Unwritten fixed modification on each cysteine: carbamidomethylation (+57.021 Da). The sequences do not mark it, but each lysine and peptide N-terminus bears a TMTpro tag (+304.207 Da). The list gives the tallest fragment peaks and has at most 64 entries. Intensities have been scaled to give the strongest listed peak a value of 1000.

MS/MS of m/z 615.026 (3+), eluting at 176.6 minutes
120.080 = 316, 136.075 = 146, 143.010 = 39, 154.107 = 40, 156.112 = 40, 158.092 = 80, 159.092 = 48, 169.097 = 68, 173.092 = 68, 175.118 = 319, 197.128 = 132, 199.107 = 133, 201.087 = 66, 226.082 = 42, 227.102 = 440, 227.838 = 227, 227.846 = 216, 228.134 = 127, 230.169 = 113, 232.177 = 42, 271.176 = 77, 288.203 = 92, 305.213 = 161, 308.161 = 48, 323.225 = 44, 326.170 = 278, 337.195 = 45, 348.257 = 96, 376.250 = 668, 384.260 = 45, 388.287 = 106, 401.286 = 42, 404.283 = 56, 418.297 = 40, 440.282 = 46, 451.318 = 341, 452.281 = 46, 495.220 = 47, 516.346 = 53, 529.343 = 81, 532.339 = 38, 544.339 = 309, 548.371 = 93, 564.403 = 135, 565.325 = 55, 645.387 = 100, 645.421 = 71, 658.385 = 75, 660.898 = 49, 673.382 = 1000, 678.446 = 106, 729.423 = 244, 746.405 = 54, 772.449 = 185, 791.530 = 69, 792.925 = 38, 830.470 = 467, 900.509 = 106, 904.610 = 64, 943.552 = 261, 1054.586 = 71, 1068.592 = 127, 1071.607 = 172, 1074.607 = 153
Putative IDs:
- APAEVQITAEQLLR (confident)
Share of listed intensity explained: 55%; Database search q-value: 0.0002; Organism: Homo sapiens; Neutral mass: 1842.056 Da
Explained peaks:
673.38  b4
376.25  b1
830.47  y7
175.12  y1
544.34  b3
943.55  y8
729.42  y6
772.45  b5
1071.61  y9
305.21  intact tag
228.13  internal-VQ
900.51  b6
645.39  a4
348.26  a1
288.20  y2
529.34  y4
158.09  y1-NH3
271.18  y2-NH3
658.39  y5
1054.59  y9-NH3
169.10  internal-PA
173.09  internal-TA
201.09  internal-AE
516.35  a3
384.26  y3-NH3
401.29  y3

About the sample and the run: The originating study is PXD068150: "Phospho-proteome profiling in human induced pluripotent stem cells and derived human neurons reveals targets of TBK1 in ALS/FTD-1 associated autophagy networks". The analysed material came from Homo sapiens. The sample: method: TMTpro 18-plex, Orbitrap HCD MS2. Protease for the digest: trypsin. The peptide ions were fragmented by HCD.